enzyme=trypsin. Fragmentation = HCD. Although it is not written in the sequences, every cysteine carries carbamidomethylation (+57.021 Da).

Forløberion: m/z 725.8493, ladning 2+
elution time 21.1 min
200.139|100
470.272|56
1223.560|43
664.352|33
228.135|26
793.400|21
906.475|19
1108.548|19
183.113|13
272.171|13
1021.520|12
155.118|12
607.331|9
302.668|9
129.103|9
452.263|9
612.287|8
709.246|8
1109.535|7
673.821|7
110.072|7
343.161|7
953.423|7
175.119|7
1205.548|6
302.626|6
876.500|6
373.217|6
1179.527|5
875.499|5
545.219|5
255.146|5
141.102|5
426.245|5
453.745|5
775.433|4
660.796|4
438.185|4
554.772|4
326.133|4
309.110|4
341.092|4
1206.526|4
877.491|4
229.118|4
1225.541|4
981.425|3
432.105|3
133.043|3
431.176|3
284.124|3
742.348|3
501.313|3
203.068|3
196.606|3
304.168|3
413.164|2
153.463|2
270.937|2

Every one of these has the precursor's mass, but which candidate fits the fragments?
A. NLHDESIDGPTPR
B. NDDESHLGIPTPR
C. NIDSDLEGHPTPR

C, peptide NIDSDLEGHPTPR.

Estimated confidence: very strong, 99%
Matched peaks: 200.139 is a2+, 470.272 is y4+, 1223.560 is y11+, 664.352 is y6+, 228.135 is b2+, 793.400 is y7+, 906.475 is y8+, 1108.548 is y10+, 272.171 is y2+, 607.331 is y5+, 452.263 is y4-H2O+, 612.287 is y11++, 110.072 is imm(H), 343.161 is b3+, 175.119 is y1+, 1205.548 is y11-H2O+, 373.217 is y3+, 1179.527 is b11+, 545.219 is b5+, 255.146 is y2-NH3+, 453.745 is y8++, 554.772 is y10++, 326.133 is b3-NH3+, 1206.526 is y11-NH3+, 229.118 is int ID, 981.425 is b9+, 431.176 is int IDSD, 203.068 is int DS, 413.164 is b4-NH3+